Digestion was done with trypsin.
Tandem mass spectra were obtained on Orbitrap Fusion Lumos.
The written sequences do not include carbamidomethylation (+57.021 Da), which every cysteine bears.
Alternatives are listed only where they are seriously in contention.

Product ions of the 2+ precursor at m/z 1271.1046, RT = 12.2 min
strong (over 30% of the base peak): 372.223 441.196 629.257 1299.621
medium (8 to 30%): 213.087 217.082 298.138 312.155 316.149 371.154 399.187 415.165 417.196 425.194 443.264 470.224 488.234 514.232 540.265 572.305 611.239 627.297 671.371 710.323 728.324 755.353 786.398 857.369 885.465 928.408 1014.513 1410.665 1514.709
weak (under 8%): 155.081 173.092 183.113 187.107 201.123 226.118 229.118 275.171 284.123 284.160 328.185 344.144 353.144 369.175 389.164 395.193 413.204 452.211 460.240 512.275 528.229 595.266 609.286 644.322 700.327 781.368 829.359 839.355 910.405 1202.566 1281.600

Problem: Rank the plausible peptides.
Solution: TDVTAPDVEVSQPGMEVDVEAPGAK (firm)

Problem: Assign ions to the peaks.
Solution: 155.081 -> int PG, 173.092 -> int TA, 187.107 -> int VS, 201.123 -> y2-17, 213.087 -> int PD, 217.082 -> b2, 226.118 -> int QP, 229.118 -> int VE, 275.171 -> y3, 284.123 -> int APD, 298.138 -> b3-18, 312.155 -> int PDV, 316.149 -> b3, 328.185 -> int VEV, 344.144 -> int DVE, 372.223 -> y4, 399.187 -> b4-18, 415.165 -> int PGME, 417.196 -> b4, 441.196 -> int PDVE, 443.264 -> y5, 460.240 -> a5, 470.224 -> b5-18, 488.234 -> b5, 514.232 -> int PGMEV, 540.265 -> int PDVEV, 572.305 -> y6, 627.297 -> int PDVEVS, 629.257 -> int PGMEVD, 671.371 -> y7, 781.368 -> b8-18, 786.398 -> y8, 885.465 -> y9, 910.405 -> b9-18, 1014.513 -> y10, 1202.566 -> y12, 1281.600 -> y13-18, 1299.621 -> y13, 1410.665 -> y14-17, 1514.709 -> y15

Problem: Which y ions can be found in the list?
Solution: y3, y4, y5, y6, y7, y8, y9, y10, y12, y13 and y15.

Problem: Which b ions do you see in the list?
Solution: b2, b3, b4 and b5.